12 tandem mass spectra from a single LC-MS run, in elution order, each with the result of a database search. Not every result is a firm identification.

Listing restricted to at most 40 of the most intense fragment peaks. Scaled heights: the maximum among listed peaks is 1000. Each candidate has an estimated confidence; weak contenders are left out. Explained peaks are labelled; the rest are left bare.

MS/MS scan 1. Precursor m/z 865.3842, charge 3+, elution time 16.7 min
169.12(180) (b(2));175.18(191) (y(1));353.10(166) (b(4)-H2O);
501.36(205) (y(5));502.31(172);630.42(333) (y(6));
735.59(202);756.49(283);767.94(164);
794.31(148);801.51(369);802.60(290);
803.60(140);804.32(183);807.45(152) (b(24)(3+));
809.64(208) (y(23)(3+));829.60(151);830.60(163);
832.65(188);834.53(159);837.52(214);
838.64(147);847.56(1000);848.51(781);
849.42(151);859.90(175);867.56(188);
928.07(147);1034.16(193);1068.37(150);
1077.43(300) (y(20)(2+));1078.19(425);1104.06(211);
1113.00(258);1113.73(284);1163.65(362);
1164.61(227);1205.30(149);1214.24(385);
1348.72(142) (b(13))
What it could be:
1. APTTASVDEHTHTSNDANDEPATGR: 85%
2. none of these: 15%
Calculated mass: 2593.1277 Da; Order not shown by the fragments: A1-P2, T3-A5, S6-T13, S14-D19, P21-G24

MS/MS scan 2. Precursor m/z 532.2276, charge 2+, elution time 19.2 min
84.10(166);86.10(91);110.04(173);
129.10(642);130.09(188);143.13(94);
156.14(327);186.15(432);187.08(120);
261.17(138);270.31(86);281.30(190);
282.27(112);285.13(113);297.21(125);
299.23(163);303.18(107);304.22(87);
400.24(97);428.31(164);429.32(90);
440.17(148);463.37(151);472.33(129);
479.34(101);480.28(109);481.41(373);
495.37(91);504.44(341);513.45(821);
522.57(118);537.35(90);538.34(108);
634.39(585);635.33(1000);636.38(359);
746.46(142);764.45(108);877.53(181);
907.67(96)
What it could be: no peptide assigned

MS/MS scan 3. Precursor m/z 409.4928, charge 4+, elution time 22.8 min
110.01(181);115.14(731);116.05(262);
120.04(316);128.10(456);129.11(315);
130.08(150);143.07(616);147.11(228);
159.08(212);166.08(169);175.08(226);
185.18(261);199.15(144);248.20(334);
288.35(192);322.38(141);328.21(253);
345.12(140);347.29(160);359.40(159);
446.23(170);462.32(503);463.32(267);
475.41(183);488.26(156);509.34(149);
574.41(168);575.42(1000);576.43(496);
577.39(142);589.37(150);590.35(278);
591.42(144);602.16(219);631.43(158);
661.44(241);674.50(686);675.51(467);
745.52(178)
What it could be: unknown

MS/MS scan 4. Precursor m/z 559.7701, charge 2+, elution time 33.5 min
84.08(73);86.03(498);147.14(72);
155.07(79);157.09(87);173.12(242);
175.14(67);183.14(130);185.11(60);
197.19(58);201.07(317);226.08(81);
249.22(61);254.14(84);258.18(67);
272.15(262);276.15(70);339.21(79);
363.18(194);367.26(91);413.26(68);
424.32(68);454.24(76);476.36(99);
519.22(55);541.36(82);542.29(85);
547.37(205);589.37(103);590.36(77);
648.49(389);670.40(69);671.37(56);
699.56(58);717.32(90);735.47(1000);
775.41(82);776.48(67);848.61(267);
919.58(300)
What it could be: unknown

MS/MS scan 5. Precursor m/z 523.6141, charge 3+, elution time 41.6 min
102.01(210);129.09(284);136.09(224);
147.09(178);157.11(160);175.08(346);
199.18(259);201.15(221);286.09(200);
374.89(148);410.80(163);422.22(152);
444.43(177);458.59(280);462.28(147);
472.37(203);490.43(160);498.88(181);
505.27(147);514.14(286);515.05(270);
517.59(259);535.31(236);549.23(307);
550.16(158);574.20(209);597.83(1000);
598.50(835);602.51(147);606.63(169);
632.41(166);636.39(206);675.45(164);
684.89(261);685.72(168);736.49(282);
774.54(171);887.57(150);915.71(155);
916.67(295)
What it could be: unknown

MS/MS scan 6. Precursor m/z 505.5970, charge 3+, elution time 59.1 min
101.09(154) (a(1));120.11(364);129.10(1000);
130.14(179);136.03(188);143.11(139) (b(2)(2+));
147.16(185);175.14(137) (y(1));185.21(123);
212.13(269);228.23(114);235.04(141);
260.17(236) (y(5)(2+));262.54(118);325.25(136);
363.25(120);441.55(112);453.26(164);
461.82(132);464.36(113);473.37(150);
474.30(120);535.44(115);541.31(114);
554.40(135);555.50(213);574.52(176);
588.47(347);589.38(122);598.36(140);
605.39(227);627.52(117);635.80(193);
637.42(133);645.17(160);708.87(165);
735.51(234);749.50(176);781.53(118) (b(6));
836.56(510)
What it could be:
1. KRQRPDQSASGER: 55%
2. none of these: 45%

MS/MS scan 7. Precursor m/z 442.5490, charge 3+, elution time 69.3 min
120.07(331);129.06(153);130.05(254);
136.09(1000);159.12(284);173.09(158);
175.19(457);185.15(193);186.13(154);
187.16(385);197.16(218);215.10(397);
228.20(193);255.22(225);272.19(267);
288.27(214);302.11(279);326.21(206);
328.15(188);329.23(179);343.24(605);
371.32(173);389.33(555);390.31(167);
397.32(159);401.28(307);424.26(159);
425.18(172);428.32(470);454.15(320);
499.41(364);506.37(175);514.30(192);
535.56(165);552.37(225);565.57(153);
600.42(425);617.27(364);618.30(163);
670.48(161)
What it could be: not identified

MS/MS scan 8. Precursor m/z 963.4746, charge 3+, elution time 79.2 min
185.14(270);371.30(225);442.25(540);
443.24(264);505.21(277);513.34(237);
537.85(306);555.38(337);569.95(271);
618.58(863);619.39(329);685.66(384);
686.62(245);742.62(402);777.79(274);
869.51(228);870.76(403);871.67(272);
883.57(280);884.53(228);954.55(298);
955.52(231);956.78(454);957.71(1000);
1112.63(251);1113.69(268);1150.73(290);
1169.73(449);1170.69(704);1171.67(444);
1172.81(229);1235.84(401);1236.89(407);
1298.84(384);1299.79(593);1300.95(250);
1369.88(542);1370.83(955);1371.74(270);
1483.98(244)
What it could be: no peptide assigned

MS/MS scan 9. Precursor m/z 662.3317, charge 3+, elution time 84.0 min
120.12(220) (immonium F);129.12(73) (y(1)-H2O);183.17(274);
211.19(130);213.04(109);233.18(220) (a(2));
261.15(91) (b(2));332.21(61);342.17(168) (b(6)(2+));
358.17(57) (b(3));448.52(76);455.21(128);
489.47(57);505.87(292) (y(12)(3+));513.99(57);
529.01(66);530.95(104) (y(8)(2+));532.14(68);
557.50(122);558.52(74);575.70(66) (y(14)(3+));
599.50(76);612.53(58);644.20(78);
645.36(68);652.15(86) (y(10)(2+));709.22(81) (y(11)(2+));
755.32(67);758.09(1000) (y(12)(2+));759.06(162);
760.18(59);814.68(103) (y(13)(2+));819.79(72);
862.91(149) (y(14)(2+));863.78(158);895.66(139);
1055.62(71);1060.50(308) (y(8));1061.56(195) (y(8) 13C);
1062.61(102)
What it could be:
1. LFPLPDELPC(cam)WRPGC(cam)K: 90%
Calculated mass: 1983.9699 Da; Order not shown by the fragments: L1-F2, E7-L8, P9-K16

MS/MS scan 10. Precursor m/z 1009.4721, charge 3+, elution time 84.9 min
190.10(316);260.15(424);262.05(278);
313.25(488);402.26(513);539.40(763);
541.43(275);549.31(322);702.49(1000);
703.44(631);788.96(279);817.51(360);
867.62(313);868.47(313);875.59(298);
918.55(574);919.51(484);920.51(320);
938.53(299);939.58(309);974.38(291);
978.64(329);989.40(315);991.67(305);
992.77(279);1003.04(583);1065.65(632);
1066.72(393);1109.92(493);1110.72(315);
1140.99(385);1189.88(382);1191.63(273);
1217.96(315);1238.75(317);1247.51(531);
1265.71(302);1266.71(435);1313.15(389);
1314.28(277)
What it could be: unknown

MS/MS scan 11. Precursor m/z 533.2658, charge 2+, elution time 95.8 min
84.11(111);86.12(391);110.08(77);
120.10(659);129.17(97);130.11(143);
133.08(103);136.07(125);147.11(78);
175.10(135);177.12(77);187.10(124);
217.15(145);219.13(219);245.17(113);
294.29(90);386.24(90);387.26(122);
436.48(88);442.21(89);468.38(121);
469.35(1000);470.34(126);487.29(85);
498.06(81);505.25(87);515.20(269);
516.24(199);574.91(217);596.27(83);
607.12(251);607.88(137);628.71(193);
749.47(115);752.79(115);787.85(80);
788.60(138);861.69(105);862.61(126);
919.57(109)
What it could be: unknown

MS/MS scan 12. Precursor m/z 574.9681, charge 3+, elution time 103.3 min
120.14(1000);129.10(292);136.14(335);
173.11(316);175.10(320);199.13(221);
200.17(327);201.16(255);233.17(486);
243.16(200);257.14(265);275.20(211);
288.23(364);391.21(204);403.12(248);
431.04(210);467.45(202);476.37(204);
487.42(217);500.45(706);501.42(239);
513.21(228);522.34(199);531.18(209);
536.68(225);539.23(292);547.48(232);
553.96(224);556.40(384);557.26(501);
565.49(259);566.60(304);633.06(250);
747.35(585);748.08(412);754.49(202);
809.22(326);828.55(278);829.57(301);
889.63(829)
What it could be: unknown

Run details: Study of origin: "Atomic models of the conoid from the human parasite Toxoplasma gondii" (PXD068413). The sample under study is from Toxoplasma gondii. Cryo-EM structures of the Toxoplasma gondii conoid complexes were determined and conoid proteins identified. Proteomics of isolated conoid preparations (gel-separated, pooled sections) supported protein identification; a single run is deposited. Isolated conoid preparation run on 12% Bis-Tris SDS-PAGE, lanes cut into three sections and pooled, in-gel trypsin digestion; 2 h gradient on C18 CSH nanocolumn, Orbitrap Eclipse OT-IT-HCD. Proteolysis: trypsin. Source instrument: Orbitrap Eclipse. Fragment tolerance: 0.5 m/z.